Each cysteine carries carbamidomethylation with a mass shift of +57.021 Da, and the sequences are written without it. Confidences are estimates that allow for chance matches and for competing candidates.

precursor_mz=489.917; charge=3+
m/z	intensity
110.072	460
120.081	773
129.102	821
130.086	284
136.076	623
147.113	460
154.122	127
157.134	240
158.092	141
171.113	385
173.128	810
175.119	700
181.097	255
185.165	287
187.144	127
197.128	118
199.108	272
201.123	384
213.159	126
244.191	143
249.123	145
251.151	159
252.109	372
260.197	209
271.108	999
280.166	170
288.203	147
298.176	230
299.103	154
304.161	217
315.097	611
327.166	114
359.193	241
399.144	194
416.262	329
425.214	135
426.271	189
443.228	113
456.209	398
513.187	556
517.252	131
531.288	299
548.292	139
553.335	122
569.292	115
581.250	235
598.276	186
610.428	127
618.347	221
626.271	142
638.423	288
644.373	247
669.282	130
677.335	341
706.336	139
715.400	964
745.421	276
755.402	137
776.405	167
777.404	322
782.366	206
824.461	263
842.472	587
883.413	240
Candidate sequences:
1. NHM(ox)NIPTIDQLR (prob. 99%)
PTMs: oxidation on M3
Formula: C61H102N20O20S
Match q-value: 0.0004
Precursor neutral mass: 1466.729 Da
Residues the ladder does not order: N1-H2
Annotated peaks:
- imm H, 110.072
- y1-NH3, 158.092
- y1, 175.119
- b2, 252.109
- y2, 288.203
- b3, 399.144
- y3, 416.262
- b4, 513.187
- y4, 531.288
- a5, 598.276
- b5, 626.271
- y5, 644.373
- y6, 745.421
- y7-H2O, 824.461
- y7, 842.472

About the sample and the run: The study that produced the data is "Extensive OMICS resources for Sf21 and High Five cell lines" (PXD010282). Species in the dataset: Spodoptera frugiperda and Trichoplusia ni. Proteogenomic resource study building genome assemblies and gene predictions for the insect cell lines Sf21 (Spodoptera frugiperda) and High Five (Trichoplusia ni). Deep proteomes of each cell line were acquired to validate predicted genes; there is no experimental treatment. Experimental condition: strain: Sf21; material: cells; extract: tryptic peptides, high pH reversed-phase prefractionated; method: MaxQuant Andromeda peak list, HCD FTMS. Peptides were produced with trypsin as the protease. Charge deconvolution was applied to those fragments whose charge was readable.